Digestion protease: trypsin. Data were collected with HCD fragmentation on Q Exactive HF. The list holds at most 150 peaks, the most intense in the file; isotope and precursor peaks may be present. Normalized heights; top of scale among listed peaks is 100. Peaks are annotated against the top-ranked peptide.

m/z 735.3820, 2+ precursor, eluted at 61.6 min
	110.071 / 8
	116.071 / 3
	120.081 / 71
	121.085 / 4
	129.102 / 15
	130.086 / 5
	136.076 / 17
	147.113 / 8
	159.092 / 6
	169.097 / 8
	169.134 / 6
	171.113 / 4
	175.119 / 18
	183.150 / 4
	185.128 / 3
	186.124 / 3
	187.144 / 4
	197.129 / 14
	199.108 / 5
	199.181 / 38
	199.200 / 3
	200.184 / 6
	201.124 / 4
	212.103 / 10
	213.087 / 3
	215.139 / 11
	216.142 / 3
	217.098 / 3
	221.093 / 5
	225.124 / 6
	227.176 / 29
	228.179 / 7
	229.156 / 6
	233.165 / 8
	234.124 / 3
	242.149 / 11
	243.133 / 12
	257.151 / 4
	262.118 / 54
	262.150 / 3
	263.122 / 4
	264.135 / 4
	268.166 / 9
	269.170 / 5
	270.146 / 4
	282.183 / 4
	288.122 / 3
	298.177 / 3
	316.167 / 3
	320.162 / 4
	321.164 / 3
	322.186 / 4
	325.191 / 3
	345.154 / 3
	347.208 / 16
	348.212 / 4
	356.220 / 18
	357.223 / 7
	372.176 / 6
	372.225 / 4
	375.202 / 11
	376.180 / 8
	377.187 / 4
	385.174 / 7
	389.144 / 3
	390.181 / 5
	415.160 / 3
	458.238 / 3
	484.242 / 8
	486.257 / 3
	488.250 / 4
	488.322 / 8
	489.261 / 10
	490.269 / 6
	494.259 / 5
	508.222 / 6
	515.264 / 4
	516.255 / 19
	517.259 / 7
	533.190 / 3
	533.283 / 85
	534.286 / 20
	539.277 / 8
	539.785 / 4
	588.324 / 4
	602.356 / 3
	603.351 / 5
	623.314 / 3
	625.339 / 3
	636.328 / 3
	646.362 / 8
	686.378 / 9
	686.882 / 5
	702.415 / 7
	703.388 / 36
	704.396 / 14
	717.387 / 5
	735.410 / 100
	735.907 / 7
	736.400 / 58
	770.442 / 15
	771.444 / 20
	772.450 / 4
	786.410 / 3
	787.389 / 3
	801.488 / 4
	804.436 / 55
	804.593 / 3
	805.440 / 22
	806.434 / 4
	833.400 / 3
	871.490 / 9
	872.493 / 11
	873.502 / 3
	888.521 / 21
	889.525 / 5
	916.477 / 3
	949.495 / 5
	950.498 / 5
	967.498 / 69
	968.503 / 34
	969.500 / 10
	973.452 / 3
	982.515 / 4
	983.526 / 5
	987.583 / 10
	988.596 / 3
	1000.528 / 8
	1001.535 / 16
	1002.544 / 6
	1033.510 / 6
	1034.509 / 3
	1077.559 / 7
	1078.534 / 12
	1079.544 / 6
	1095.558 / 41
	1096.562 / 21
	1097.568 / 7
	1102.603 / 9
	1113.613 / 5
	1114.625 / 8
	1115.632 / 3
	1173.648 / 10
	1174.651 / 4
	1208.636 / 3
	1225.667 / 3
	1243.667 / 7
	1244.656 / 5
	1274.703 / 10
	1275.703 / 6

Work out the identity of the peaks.
m/z 175.119: y1 +R
m/z 322.186: y2 +F
m/z 533.283: y4 +PN
m/z 646.362: y5 +I
m/z 703.388: y6 +G
m/z 804.436: y7 +T
m/z 967.498: y8 +Y
m/z 1095.558: y9 +Q
m/z 1208.636: y10 +I
m/z 262.118: b3 +GGF
m/z 375.202: b4 +I
m/z 516.255: y4-NH3
m/z 949.495: y8-H2O
m/z 1078.534: y9-NH3
m/z 539.277: y9-H2O++
m/z 234.124: a3
m/z 347.208: a4
m/z 171.113: int. GI
m/z 212.103: int. PN
m/z 242.149: int. IQ
m/z 268.166: int. GIP
m/z 120.081: imm F
m/z 136.076: imm Y
m/z 121.085: imm F M+1
m/z 263.122: b3 M+1
m/z 348.212: a4 M+1
m/z 517.259: y4-NH3 M+1
m/z 534.286: y4 M+1
m/z 704.396: y6 M+1
m/z 805.440: y7 M+1
m/z 950.498: y8-H2O M+1
m/z 968.503: y8 M+1
m/z 969.500: y8 M+2
m/z 1079.544: y9-NH3 M+1
m/z 1096.562: y9 M+1
m/z 1097.568: y9 M+2

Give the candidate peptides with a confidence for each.
1. GGFIQYTGIPNFR | 0.99
Another precursor seems to contribute: LLEIETPALINDK [z=2] - y1 147.113, b2 227.176, b3 356.220, y3 376.180, y7 770.442, y8 871.490, y9 1000.528, y10 1113.613